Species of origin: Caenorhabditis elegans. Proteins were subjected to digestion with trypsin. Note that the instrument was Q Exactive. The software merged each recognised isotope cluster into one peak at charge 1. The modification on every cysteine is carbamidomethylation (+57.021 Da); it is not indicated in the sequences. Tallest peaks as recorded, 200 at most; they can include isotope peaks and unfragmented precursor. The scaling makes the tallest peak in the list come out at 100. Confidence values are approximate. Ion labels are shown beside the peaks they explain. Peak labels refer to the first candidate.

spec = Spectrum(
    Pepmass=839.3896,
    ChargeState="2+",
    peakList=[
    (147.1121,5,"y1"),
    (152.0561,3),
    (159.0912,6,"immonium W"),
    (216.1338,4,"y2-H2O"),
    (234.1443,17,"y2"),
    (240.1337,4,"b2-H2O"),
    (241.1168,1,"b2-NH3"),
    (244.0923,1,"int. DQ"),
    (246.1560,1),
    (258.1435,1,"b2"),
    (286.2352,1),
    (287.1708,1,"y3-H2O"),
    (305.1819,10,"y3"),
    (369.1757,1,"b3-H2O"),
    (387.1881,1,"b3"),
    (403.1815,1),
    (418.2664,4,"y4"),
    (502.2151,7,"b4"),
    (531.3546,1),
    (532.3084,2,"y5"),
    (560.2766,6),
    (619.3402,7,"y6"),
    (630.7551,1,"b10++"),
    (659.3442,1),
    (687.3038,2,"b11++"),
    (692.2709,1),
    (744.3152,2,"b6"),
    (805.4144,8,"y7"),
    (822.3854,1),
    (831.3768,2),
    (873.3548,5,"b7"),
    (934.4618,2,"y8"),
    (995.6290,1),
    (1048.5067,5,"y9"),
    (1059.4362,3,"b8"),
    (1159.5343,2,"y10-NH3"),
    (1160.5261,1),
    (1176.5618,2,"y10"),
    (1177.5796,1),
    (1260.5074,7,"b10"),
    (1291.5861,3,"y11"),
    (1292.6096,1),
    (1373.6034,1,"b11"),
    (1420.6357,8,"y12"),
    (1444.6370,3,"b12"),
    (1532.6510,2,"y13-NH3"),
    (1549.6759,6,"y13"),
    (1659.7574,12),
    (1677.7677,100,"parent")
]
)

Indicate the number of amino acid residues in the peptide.
14 residues long.

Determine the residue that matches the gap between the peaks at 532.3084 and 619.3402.
Gap 87.0318: serine (S), residue mass 87.0320.

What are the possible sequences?
KEEDQNEWSNLASK, 99%

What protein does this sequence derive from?
Bms1-type G domain-containing protein (CELE_Y61A9LA.10, Q9N306), residues 440 to 453.